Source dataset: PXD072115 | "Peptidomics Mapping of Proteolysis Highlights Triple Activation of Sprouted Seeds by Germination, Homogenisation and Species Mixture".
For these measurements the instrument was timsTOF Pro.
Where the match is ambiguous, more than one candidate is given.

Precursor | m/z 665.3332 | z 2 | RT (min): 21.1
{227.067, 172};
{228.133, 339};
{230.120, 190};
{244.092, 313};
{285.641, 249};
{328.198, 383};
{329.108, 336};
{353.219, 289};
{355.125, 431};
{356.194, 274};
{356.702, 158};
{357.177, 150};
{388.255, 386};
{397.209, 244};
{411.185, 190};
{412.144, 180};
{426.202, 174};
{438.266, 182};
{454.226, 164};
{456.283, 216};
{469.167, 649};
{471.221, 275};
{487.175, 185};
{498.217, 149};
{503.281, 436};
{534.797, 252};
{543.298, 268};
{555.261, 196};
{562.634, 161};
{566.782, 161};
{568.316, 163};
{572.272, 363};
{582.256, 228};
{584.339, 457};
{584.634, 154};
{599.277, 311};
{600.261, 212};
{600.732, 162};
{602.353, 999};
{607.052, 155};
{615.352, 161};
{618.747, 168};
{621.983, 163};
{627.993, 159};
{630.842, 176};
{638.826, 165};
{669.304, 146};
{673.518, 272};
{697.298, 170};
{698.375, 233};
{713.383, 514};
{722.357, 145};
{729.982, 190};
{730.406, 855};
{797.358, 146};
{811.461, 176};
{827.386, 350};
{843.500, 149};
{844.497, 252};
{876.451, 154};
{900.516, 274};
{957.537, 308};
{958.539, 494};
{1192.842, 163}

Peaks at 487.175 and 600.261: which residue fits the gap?
The two peaks differ by 113.086; this matches leucine or isoleucine (L/I), residue mass 113.084.

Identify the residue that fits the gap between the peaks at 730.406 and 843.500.
Here the gap is 113.094, a match for leucine or isoleucine (L/I) with its residue mass of 113.084.

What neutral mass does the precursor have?
Neutral mass: 1328.652 Da; formula: (m/z − 1.00728) × 2.

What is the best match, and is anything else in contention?
EDQGGIQVDKLQ [0.99]

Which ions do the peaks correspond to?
{"227.067": "b2-H2O+", "228.133": "internal QV", "244.092": "internal DQ", "355.125": "b3-H2O+", "356.194": "internal QGGI", "356.702": "y6-H2O++", "388.255": "y3+", "412.144": "b4-H2O+", "456.283": "internal VDKL", "469.167": "b5-H2O+", "487.175": "b5+", "503.281": "y4+", "534.797": "y10-NH3++", "543.298": "y10++", "582.256": "b6-H2O+", "584.339": "y5-H2O+", "600.261": "b6+", "602.353": "y5+", "713.383": "y6-NH3+", "730.406": "y6+", "827.386": "b8+", "843.500": "y7+", "900.516": "y8+", "957.537": "y9+"}

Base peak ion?
The identity of the m/z 602.353 peak is y5+: the last 5 residues (VDKLQ), charge 1+.